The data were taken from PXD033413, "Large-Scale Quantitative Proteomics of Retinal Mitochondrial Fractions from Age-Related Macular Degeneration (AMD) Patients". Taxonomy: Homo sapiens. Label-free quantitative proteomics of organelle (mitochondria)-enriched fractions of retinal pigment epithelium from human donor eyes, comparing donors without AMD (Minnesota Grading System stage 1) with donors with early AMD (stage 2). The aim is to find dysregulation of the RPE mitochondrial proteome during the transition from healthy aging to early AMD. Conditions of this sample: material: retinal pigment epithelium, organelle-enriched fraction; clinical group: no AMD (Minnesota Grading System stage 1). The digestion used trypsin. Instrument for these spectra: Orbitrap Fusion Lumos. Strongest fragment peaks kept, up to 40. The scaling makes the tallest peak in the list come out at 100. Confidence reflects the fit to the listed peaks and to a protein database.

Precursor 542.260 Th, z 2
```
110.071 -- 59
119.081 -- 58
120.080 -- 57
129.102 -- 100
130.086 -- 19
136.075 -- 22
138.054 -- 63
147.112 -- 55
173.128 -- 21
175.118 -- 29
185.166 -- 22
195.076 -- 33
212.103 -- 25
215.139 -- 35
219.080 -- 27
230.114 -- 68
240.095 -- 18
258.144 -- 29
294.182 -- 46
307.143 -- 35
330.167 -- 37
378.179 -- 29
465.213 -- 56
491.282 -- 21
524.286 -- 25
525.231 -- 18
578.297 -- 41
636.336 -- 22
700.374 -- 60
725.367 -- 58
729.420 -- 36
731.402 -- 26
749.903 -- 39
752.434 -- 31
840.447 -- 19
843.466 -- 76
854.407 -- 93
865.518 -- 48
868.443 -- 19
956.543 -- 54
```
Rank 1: TQEFLSAC(+57.02)K [confident, 99%]
Mods: carbamidomethylation on C8 | Formula: C46H74N12O16S | Calculated mass: 1082.5066 Da | Cleavages seen: 7 of 8 | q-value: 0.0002 | Protein match: Syntaxin-5 (STX5, Q13190) | Location: 61-69 | Organism: Homo sapiens | Precursor neutral mass: 1082.505 Da
Ions assigned: 120.080 -> imm F; 129.102 -> y(1)-H2O; 130.086 -> y(1)-NH3; 147.112 -> y(1); 212.103 -> b(2)-H2O; 230.114 -> b(2); 307.143 -> y(2); 378.179 -> y(3); 465.213 -> y(4); 578.297 -> y(5); 725.367 -> y(6); 854.407 -> y(7)